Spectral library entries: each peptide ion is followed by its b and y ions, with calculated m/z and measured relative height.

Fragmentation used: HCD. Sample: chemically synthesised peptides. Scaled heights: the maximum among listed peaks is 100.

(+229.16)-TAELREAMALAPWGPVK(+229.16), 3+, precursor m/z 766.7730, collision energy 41
m/z:286.702; abundance:10; annotation:y3++
m/z:331.218; abundance:8; annotation:b1
m/z:376.276; abundance:75; annotation:y1
m/z:400.745; abundance:7; annotation:b5++
m/z:402.255; abundance:7; annotation:b2
m/z:408.252; abundance:1; annotation:y5++
m/z:465.266; abundance:4; annotation:b6++
m/z:475.344; abundance:13; annotation:y2
m/z:500.785; abundance:6; annotation:b7++
m/z:531.298; abundance:23; annotation:b3
m/z:566.305; abundance:22; annotation:b8++
m/z:572.397; abundance:51; annotation:y3
m/z:601.824; abundance:50; annotation:b9++
m/z:629.418; abundance:100; annotation:y4
m/z:644.382; abundance:36; annotation:b4
m/z:658.366; abundance:44; annotation:b10++
m/z:693.884; abundance:29; annotation:b11++
m/z:742.411; abundance:6; annotation:b12++
m/z:800.483; abundance:2; annotation:b5
m/z:815.498; abundance:23; annotation:y5
m/z:835.450; abundance:3; annotation:b13++
m/z:863.961; abundance:4; annotation:b14++
m/z:884.511; abundance:5; annotation:y14++
m/z:912.550; abundance:35; annotation:y6
m/z:929.525; abundance:2; annotation:b6
m/z:984.551; abundance:10; annotation:y16++
m/z:1000.562; abundance:2; annotation:b7
m/z:1131.603; abundance:5; annotation:b8
m/z:1202.640; abundance:13; annotation:b9
m/z:1315.724; abundance:9; annotation:b10
m/z:1386.761; abundance:9; annotation:b11

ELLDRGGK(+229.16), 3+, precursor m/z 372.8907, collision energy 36
m/z:243.134; abundance:2; annotation:b2
m/z:323.714; abundance:68; annotation:y4++
m/z:356.218; abundance:1; annotation:b3
m/z:376.276; abundance:25; annotation:y1
m/z:381.227; abundance:97; annotation:y5++
m/z:433.297; abundance:11; annotation:y2
m/z:437.769; abundance:100; annotation:y6++
m/z:490.319; abundance:44; annotation:y3
m/z:494.311; abundance:9; annotation:y7++

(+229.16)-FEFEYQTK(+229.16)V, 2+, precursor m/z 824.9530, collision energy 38
m/z:377.239; abundance:58; annotation:b1
m/z:475.344; abundance:39; annotation:y2
m/z:506.281; abundance:100; annotation:b2
m/z:576.392; abundance:50; annotation:y3
m/z:653.350; abundance:31; annotation:b3
m/z:704.450; abundance:33; annotation:y4
m/z:766.414; abundance:25; annotation:b8++
m/z:782.392; abundance:94; annotation:b4
m/z:867.514; abundance:44; annotation:y5
m/z:945.456; abundance:39; annotation:b5
m/z:996.556; abundance:17; annotation:y6
m/z:1073.514; abundance:36; annotation:b6
m/z:1143.625; abundance:31; annotation:y7
m/z:1174.562; abundance:17; annotation:b7
m/z:1272.667; abundance:19; annotation:y8